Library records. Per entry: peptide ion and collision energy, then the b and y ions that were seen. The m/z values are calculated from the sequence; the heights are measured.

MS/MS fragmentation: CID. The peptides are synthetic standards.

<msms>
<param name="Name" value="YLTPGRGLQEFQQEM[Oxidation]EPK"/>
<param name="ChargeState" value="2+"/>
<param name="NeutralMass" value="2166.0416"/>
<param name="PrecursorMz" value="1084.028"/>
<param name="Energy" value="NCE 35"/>
<mz_array>373.208 378.202 493.775 520.244 591.261 649.286 655.290 688.378 740.343 745.399 759.889 777.345 824.410 858.483 895.431 897.928 905.403 945.954 986.542 1002.496 1010.975 1052.472 1115.584 1181.514 1262.653 1309.573 1390.711 1422.657 1479.678 1518.770 1647.812 1789.854 1794.848 1923.891</mz_array>
<intensity_array>40 11 19 98 20 92 91 212 56 37 64 71 139 198 591 97 95 235 307 151 44 10000 243 90 182 54 240 29 50 172 273 20 97 317</intensity_array>
<assignment>"y3" "b3" "b9 2+" "y4" "y9 2+" "y5" "y10 2+" "b6" "y12 2+" "b7" "b13 2+" "y6" "b14 2+" "b8" "y15 2+" "b15 2+" "y7" "y16 2+" "b9" "y17 2+" "b17 2+" "y8" "b10" "y9" "b11" "y10" "b12" "y11" "y12" "b13" "b14" "y15" "b15" "b16"</assignment>
</msms>

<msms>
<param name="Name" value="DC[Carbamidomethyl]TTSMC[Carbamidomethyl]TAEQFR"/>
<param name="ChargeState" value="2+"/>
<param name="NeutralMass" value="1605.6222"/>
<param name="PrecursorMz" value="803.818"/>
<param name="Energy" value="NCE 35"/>
<mz_array>276.065 322.187 376.190 377.113 450.246 456.206 478.160 521.726 565.192 565.242 579.289 615.766 650.326 666.290 696.233 746.305 751.373 856.263 911.404 957.311 1028.348 1042.444 1129.476 1157.391 1230.524 1285.449 1331.572 1432.518 1491.603</mz_array>
<intensity_array>955 2544 465 688 5044 374 262 303 553 553 8374 435 6074 2469 1836 3367 8154 1632 10000 1710 3157 4619 5195 2668 3918 2883 2047 1603 34</intensity_array>
<assignment>"b2" "y2" "y6 2+" "b3" "y3" "y7 2+" "b4" "y8 2+" "b5" "y9 2+" "y4" "y10 2+" "y5" "y11 2+" "b6" "y12 2+" "y6" "b7" "y7" "b8" "b9" "y8" "y9" "b10" "y10" "b11" "y11" "b12" "y12"</assignment>
</msms>

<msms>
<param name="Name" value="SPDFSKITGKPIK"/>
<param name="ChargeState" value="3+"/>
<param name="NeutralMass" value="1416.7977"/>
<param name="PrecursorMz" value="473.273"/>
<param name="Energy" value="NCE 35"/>
<mz_array>147.113 179.128 185.092 243.176 260.197 271.687 300.119 322.211 331.661 357.250 378.753 388.203 438.727 442.800 447.187 467.237 485.345 486.316 531.285 534.219 542.366 559.850 579.811 617.364 636.353 643.414 662.314 665.890 756.498 775.398 876.446 884.593 933.468 971.625 1061.563</mz_array>
<intensity_array>176 9 809 29 100 28 738 755 133 578 1238 307 4645 521 535 2910 96 1141 775 318 1000 2052 177 10000 1705 1630 969 803 334 315 144 20 53 37 130</intensity_array>
<assignment>"y1" "y3 2+" "b2" "y4 2+" "y2" "y5 2+" "b3" "y6 2+" "b6 2+" "y3" "y7 2+" "b7 2+" "b8 2+" "y8 2+" "b4" "b9 2+" "y4" "y9 2+" "b10 2+" "b5" "y5" "y10 2+" "b11 2+" "y11 2+" "b12 2+" "y6" "b6" "y12 2+" "y7" "b7" "b8" "y8" "b9" "y9" "b10"</assignment>
</msms>

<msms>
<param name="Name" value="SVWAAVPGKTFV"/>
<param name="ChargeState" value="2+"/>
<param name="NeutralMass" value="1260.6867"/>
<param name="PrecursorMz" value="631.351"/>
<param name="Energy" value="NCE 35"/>
<mz_array>187.108 265.155 366.202 373.187 374.224 444.224 445.261 448.753 494.297 499.277 515.261 538.300 551.319 572.811 614.330 648.372 711.382 747.440 768.404 818.477 889.514 896.499 997.547 1075.594 1144.615</mz_array>
<intensity_array>18 296 161 196 5 467 181 12 107 318 1138 1943 324 2524 5894 10000 166 1285 80 793 283 188 1091 212 496</intensity_array>
<assignment>"b2" "y2" "y3" "b3" "y7 2+" "b4" "y9 2+" "b9 2+" "y4" "b10 2+" "b5" "y10 2+" "y5" "b11 2+" "b6" "y6" "b7" "y7" "b8" "y8" "y9" "b9" "b10" "y10" "b11"</assignment>
</msms>